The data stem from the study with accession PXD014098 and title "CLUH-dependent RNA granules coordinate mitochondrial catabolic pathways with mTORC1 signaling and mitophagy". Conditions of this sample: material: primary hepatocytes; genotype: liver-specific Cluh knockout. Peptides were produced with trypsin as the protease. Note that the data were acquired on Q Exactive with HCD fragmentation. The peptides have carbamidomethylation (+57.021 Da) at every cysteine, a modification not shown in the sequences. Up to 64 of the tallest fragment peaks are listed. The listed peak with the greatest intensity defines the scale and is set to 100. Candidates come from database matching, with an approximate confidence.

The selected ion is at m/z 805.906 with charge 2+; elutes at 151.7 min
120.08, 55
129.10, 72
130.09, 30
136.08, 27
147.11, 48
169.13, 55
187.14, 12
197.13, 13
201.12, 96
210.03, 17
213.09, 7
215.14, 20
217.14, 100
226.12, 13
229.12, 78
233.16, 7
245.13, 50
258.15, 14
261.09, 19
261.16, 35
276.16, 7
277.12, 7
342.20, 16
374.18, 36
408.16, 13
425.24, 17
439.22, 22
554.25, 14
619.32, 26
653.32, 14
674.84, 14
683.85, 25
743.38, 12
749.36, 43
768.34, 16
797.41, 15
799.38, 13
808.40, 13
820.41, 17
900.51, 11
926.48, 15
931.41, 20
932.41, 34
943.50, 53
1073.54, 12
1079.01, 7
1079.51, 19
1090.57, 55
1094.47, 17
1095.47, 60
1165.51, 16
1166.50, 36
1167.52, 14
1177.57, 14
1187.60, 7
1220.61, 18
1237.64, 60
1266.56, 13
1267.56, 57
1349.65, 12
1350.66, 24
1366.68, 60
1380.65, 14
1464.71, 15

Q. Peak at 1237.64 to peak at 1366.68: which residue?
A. Here the gap is 129.04, a match for glutamate (E) with its residue mass of 129.04.

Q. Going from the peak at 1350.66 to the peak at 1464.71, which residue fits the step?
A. Taking the difference yields 114.05, in agreement with asparagine (N), residue mass 114.04.

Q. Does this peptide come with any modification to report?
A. No modification to report.

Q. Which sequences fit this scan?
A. IMEFFSLRYYNK
Estimated probability: 99%

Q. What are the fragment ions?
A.
y1	147.11
y2	261.16
y5	743.38
y7	943.50
y8	1090.57
y9	1237.64
y9²⁺	619.32
y10	1366.68
y10²⁺	683.85
y11²⁺	749.36
b2	245.13
b3	374.18
b9	1187.60
b10	1350.66
b11	1464.71
y1-H2O	129.10
y1-NH3	130.09
y7-NH3	926.48
y8-NH3	1073.54
y9-NH3	1220.61
y10-NH3	1349.65
y10-H2O²⁺	674.84
a2	217.14
internal-SL	201.12
internal-ME	261.09
internal-EF	277.12
internal-MEF	408.16
Imm-F	120.08
Imm-Y	136.08
Probably co-isolated: DLLTAYYDVDYEK [z=2] - b2 229.12, y2 276.16, b3 342.20, y3 439.22, y4 554.25, y5 653.32, y6 768.34, y7 931.41, y8 1094.47, y9 1165.51, y10 1266.56